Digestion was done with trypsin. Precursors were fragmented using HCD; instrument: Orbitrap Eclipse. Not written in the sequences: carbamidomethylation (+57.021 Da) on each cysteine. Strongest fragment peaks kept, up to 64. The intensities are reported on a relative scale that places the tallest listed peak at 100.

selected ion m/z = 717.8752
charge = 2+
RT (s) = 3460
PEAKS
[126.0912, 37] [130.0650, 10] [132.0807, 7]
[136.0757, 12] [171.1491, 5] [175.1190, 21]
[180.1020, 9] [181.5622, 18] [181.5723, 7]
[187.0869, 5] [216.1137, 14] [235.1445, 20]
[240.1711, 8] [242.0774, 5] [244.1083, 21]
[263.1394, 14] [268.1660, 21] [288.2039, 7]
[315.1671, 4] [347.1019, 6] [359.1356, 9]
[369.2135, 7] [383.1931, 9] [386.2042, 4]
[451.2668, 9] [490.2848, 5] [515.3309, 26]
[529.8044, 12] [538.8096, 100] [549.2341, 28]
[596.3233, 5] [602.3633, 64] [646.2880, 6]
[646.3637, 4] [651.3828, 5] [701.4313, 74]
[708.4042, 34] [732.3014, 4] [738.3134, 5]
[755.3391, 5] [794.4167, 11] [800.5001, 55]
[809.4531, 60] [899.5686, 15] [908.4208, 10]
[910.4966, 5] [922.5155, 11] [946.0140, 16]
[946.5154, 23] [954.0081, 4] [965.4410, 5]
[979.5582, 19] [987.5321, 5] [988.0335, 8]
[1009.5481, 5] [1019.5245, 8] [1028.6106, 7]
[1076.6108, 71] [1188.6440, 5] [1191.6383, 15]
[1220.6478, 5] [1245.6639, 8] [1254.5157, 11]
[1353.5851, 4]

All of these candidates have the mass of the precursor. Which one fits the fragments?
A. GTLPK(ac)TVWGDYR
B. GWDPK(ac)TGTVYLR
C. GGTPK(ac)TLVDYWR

B, sequence GWDPK(ac)TGTVYLR. The counts of b and y ions that match are 2 for A, 14 for B and 1 for C.

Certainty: secure, 99%
Assignments:
- 175.1190: y1+
- 288.2039: y2+
- 451.2668: y3+
- 651.3828: y5+
- 708.4042: y6+
- 809.4531: y7+
- 979.5582: y8+
- 490.2848: y8++
- 1076.6108: y9+
- 538.8096: y9++
- 1191.6383: y10+
- 596.3233: y10++
- 244.1083: b2+
- 359.1356: b3+
- 529.8044: y9-H2O++
- 216.1137: a2+
- 369.2135: int PK(ac)T
- 383.1931: int DPK(ac)
- 126.0912: K(ac)-NH3 immonium
- 136.0757: Y immonium